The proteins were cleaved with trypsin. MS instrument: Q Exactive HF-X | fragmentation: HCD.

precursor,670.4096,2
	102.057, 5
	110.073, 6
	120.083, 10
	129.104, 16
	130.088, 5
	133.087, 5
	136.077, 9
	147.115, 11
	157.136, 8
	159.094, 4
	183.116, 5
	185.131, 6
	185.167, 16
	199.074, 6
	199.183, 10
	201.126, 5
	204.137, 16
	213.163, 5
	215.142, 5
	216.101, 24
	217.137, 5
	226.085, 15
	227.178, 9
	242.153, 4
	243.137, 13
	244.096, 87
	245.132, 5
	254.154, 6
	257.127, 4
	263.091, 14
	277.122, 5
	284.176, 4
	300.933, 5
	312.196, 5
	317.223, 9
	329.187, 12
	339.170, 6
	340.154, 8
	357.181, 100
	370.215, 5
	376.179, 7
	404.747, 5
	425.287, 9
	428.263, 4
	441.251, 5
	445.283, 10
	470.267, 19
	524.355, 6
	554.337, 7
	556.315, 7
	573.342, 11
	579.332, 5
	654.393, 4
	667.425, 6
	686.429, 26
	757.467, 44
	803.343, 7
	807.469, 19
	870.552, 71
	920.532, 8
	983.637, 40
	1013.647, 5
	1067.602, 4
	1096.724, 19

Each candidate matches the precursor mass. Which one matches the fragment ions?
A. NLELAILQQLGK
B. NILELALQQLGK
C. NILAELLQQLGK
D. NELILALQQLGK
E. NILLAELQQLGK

Option D.

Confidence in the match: high, 99%
Ion assignments: 147.115 is y1 | 204.137 is y2 | 317.223 is y3 | 445.283 is y4 | 573.342 is y5 | 686.429 is y6 | 757.467 is y7 | 870.552 is y8 | 983.637 is y9 | 1096.724 is y10 | 244.096 is b2 | 357.181 is b3 | 470.267 is b4 | 654.393 is b6 | 129.104 is y1-H2O | 130.088 is y1-NH3 | 556.315 is y5-NH3 | 226.085 is b2-H2O | 339.170 is b3-H2O | 340.154 is b3-NH3 | 216.101 is a2 | 329.187 is a3 | 157.136 is int(LA-CO) | 185.131 is int(LA) | 199.183 is int(LI-CO) | 215.142 is int(EL-CO) | 227.178 is int(LI) | 242.153 is int(LQ) | 243.137 is int(EL) | 257.127 is int(QQ) | 370.215 is int(LQQ) | 441.251 is int(ALQQ) | 102.057 is E immonium